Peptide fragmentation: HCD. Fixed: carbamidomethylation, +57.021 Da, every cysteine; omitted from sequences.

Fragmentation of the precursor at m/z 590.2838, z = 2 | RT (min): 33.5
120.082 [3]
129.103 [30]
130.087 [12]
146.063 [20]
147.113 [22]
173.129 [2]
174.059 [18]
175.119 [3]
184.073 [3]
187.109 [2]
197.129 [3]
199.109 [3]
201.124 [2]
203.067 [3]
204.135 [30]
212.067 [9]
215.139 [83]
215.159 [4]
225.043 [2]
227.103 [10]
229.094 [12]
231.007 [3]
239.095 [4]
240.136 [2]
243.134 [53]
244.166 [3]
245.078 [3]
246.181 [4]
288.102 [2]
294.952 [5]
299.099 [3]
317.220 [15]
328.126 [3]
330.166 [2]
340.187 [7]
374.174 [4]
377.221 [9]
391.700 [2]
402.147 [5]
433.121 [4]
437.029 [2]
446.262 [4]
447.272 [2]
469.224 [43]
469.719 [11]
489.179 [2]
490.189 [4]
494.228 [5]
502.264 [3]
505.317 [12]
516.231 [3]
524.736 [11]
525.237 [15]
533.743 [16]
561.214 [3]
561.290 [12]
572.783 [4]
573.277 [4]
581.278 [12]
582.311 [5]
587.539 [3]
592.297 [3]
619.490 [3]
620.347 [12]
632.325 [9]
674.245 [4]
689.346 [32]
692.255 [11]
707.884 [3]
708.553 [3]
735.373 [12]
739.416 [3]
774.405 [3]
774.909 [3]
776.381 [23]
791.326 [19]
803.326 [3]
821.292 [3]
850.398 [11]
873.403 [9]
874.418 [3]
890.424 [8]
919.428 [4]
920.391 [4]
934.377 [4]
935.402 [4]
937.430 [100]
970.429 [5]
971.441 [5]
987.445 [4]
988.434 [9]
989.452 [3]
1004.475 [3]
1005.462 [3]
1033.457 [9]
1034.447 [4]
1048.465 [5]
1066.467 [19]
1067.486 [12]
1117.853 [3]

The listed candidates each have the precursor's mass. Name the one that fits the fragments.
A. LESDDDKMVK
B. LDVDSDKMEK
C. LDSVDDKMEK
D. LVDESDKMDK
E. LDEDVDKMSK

A; LESDDDKMVK.

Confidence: 99%
Ion assignments: 937.43: y8, 215.14: a2, 243.13: b2, 469.22: y8++, 129.10: y1-H2O, 147.11: y1, 1066.47: y9, 533.74: y9++, 505.32: y4, 130.09: y1-NH3, 735.37: y6, 620.35: y5, 581.28: p-H2O++, 524.74: y9-H2O++, 850.40: y7, 1033.46: b9, 377.22: y3, 1048.47: y9-H2O, 433.12: int SDDD, 246.18: y2, 919.43: y8-H2O, 934.38: b8, 920.39: y8-NH3, 1005.46: a9, 203.07: int SD, 330.17: b3